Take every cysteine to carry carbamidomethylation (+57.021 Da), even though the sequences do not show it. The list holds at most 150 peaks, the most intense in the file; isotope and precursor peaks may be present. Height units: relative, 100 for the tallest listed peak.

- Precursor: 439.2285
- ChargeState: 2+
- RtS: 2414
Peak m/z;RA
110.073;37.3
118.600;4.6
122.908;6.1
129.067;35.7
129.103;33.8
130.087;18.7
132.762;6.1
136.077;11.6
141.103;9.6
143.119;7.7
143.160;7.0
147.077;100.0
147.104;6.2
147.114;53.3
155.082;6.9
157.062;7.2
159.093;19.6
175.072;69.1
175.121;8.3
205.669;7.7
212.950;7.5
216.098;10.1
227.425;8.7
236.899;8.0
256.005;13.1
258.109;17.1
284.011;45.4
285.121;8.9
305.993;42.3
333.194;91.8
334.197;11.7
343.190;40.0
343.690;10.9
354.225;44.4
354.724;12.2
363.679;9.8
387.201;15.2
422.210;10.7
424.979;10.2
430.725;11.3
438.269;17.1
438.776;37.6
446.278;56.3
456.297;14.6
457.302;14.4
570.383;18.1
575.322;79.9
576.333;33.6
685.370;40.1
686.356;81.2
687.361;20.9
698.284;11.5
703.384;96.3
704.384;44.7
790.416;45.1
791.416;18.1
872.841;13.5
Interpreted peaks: y1 (147.114); y2 (333.194); y3 (446.278); y4 (575.322); y5 (703.384); y6 (790.416); b2 (175.072); y1-18 (129.103); y1-17 (130.087); y5-18 (685.370); y5-17 (686.356); y5-18^2 (343.190); y6-17^2 (387.201); b2-18 (157.062); b3-18 (285.121); a2 (147.077); int. SQ (216.098); int. QE (258.109); imm. W (159.093); y2+i (334.197); y5-18^2+i (343.690); y5-17+i (687.361); y5+i (704.384); y6+i (791.416)
Putative IDs:
1. SSQELWK (near certain)
Theoretical neutral mass: 876.4341 Da | Error: +9.5 ppm | Bonds covered: 6 of 6 | Protein's organism: Homo sapiens | Residues whose order the peaks leave open: none

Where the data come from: Organism(s): Homo sapiens. Frag. method: HCD.